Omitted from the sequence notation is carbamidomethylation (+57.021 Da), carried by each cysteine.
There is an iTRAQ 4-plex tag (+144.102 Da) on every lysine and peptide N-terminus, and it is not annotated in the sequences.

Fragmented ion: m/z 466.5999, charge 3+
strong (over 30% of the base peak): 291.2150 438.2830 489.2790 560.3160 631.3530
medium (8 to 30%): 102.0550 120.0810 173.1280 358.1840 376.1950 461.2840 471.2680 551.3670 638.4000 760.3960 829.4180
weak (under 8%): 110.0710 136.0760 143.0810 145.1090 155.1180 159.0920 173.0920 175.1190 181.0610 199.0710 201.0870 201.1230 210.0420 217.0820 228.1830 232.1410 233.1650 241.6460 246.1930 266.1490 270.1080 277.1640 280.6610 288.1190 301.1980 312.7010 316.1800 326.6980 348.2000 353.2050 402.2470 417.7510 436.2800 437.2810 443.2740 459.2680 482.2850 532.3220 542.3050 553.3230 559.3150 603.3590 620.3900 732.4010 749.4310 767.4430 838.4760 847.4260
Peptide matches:
1. SGSLAAESIFK | 0.99
Modified residues: only the fixed ones
Error: -1.9 ppm
Intensity explained: 87%
Protein: Electron transfer flavoprotein-ubiquinone oxidoreductase, mitochondrial (Etfdh, Q921G7)
Protein positions: 405-415
Protein's organism: Mus musculus
Residues the ladder does not order: G2-S3
Assigned peaks: 102.0550 imm E; 120.0810 imm F; 143.0810 internal AA; 145.1090 intact tag; 173.0920 internal AE-CO; 173.1280 internal SL-CO; 199.0710 internal ES-H2O; 201.0870 internal AE; 201.1230 internal SL; 217.0820 internal ES; 232.1410 b_1+; 270.1080 internal AES-H2O; 288.1190 internal AES; 291.2150 y_1+; 348.2000 a_3+; 358.1840 b_3-H2O+; 376.1950 b_3+; 438.2830 y_2+; 461.2840 a_4+; 471.2680 b_4-H2O+; 489.2790 b_4+; 532.3220 a_5+; 542.3050 b_5-H2O+; 551.3670 y_3+; 560.3160 b_5+; 603.3590 a_6+; 620.3900 y_4-H2O+; 631.3530 b_6+; 638.4000 y_4+; 732.4010 a_7+; 749.4310 y_5-H2O+; 760.3960 b_7+; 767.4430 y_5+; 829.4180 b_8-H2O+; 838.4760 y_6+; 847.4260 b_8+

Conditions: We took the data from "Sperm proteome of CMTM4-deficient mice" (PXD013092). The origin of the sample is Mus musculus. Sample details: material: sperm; itraq mix: Cmtm4 knockout and wild type. Proteins were digested with trypsin. The instrument in this experiment was Q Exactive.